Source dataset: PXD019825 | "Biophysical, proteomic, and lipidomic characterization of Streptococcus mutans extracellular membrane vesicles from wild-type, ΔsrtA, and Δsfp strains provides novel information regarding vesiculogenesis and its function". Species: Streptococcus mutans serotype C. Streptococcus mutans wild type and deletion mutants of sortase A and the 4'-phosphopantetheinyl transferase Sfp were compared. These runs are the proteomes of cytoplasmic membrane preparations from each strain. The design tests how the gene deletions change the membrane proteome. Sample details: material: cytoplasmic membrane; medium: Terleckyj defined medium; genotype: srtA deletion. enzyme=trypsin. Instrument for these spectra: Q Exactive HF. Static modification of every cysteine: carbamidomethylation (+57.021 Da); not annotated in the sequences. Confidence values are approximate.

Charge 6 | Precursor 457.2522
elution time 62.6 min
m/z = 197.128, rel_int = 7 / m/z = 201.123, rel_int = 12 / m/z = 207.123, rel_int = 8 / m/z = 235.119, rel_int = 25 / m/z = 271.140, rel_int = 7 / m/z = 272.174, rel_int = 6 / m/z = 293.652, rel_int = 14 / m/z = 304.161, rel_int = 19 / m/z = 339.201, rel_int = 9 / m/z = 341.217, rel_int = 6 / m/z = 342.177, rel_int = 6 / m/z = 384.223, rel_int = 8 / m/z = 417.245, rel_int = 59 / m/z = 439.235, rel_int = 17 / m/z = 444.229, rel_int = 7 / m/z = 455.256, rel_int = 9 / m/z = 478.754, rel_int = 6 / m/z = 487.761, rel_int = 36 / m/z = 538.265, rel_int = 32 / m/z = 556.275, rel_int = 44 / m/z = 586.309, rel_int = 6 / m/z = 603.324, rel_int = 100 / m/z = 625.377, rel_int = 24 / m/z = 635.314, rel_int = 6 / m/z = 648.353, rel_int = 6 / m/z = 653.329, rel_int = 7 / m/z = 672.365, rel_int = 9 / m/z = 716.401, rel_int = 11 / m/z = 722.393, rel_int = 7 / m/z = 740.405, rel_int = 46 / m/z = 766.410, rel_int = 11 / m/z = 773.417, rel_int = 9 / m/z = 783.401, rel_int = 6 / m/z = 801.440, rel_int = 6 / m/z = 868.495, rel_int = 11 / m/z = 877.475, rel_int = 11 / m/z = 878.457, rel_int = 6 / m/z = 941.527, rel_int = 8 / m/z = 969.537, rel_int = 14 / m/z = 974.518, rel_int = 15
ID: ALAAAGLEVTSIRDVTPVPHN[Deamidated]GARPPK (fairly confident)
PTMs: deamidation on N21; Elemental formula: C120H200N36O37; Error: -6.6 ppm; Cleavages seen: 7 of 26; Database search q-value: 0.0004; Protein: Small ribosomal subunit protein uS11 (rpsK, P59378); Precursor neutral mass: 2737.470 Da
Fragment annotation: y7 740.405; y9 2+ 487.761; y6 625.377; y8 2+ 439.235; y9 974.518; b6 455.256; AAAG internal 271.140; y3 341.217; y18 3+ 648.353